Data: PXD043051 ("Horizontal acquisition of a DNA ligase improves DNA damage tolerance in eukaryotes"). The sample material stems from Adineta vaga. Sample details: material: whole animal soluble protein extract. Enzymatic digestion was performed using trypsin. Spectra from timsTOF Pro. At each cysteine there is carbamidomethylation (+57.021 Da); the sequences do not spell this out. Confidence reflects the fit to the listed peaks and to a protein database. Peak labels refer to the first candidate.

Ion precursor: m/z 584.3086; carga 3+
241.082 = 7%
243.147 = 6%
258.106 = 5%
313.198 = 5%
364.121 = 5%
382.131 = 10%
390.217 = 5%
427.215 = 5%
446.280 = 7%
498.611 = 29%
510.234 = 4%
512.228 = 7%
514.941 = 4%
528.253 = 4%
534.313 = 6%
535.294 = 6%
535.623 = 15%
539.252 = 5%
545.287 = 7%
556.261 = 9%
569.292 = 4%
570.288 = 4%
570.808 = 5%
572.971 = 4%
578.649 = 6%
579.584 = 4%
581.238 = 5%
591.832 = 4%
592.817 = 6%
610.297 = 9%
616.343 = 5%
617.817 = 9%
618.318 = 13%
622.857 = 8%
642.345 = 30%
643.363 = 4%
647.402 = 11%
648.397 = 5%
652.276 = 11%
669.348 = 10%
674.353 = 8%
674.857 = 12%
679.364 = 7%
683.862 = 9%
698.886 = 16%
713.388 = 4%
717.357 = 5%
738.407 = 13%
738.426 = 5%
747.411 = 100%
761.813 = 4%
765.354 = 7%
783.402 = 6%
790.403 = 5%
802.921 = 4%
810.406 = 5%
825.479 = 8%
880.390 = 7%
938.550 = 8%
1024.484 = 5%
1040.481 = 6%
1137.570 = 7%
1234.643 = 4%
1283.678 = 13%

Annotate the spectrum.
y3 +WIK at 446.280, y6 +NKH at 825.479, y7 +L at 938.550, y8^2 +E at 534.313, y10 +TD at 1283.678, y10^2 at 642.345, y11^2 +L at 698.886, y12^2 +P at 747.411, y12^3 at 498.611, b2 +EQ at 258.106, b5 +PLT at 569.292, b9 at 1040.481, b13^2 at 802.921, y12-H2O^2 at 738.407, b2-NH3 at 241.082, int PLTDE at 556.261, int PLTDEL at 669.348

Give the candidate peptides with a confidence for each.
{"EQPLTDELNKHWIK": "99%"}